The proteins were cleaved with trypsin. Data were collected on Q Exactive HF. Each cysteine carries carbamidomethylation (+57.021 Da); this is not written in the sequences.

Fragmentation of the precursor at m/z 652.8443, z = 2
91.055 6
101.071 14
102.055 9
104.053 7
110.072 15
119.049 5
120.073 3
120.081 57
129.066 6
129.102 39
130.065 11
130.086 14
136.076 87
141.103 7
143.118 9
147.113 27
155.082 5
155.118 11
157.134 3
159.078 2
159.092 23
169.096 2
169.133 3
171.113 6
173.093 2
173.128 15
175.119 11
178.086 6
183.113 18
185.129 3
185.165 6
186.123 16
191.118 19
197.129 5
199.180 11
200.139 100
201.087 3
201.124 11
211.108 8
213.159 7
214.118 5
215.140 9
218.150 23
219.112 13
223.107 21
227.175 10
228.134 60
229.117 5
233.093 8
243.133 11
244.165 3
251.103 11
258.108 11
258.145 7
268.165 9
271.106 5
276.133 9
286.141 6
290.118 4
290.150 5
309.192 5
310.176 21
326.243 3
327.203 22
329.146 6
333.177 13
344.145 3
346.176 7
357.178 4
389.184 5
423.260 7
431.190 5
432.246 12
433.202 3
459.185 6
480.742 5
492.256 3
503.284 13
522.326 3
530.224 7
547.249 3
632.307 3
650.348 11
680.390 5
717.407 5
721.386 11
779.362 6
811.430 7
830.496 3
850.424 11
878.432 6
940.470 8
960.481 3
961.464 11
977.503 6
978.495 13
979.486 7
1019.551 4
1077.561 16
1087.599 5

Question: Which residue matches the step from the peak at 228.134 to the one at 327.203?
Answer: The separation is 99.069, consistent with valine (V) at residue mass 99.068.

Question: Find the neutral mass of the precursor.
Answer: The value is 1303.674 Da, the product of (m/z − 1.00728) and 2.

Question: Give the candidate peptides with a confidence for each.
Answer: NLVQEAFAVDAK
How sure: 99%

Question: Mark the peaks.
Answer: 200.139 -> a2, 228.134 -> b2, 120.081 -> F immonium, 129.102 -> y1-H2O, 147.113 -> y1, 218.150 -> y2, 327.203 -> b3, 310.176 -> b3-NH3, 191.118 -> AF-CO internal, 1077.561 -> y10, 130.086 -> y1-NH3, 101.071 -> Q immonium, 219.112 -> AF internal, 503.284 -> y5, 978.495 -> y9, 333.177 -> y3, 432.246 -> y4, 201.124 -> y2-NH3, 721.386 -> y7, 850.424 -> y8, 258.108 -> QE internal, 961.464 -> y9-NH3, 650.348 -> y6, 143.118 -> AV-CO internal, 102.055 -> E immonium, 211.108 -> b2-NH3, 213.159 -> LV internal, 171.113 -> AV internal, 329.146 -> QEA internal, 185.165 -> LV-CO internal, 286.141 -> AVD internal, 309.192 -> b3-H2O, 480.742 -> y9-H2O²⁺, 290.150 -> AFA internal, 357.178 -> VQE internal, 201.087 -> EA internal, 960.481 -> y9-H2O, 173.093 -> EA-CO internal

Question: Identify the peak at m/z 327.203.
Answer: The peak at m/z 327.203 is b3: the first 3 residues (NLV), charge 1+.

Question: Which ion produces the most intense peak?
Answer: The signal at m/z 200.139 is annotated a2: the first 2 residues (NL), charge 1+, minus CO.

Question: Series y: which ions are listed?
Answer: y1, y2, y3, y4, y5, y6, y7, y8, y9 and y10.